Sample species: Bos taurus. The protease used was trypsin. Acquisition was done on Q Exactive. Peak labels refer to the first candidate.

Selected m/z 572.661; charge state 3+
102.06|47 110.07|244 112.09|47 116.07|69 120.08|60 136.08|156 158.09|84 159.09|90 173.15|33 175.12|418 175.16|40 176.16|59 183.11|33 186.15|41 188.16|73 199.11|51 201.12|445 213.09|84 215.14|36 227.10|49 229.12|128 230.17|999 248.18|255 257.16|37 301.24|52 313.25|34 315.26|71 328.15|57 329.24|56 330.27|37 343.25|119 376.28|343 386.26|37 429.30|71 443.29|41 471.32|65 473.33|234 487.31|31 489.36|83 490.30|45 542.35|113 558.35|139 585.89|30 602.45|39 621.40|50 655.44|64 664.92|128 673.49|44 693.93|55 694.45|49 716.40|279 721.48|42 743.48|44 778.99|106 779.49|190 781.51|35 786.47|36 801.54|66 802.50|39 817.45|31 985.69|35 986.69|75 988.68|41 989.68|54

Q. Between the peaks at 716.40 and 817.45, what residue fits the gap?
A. For a gap of 101.05, the match is threonine (T), with residue mass 101.05.

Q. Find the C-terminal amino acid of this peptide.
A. Arginine (R).

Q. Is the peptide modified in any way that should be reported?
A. Yes. The peptide carries the following: a TMT 6/10/11-plex tag on K5.

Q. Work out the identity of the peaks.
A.
mz,ion
230.17,tag ion
201.12,a2
175.12,y1
716.40,y6
558.35,EAK[+229.1629] internal
229.12,b2
158.09,y1-17
328.15,TPE internal
102.06,imm. E
112.09,imm. R-17
490.30,y4
786.47,b5
817.45,y7

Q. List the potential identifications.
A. DLEAK[+229.1629]LTPETLTR (confidence 98%)

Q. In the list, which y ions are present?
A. y1, y4, y6 and y7.

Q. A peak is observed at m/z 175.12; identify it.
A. Peak at m/z 175.12, assigned y1: the last residue (R), charge 1+.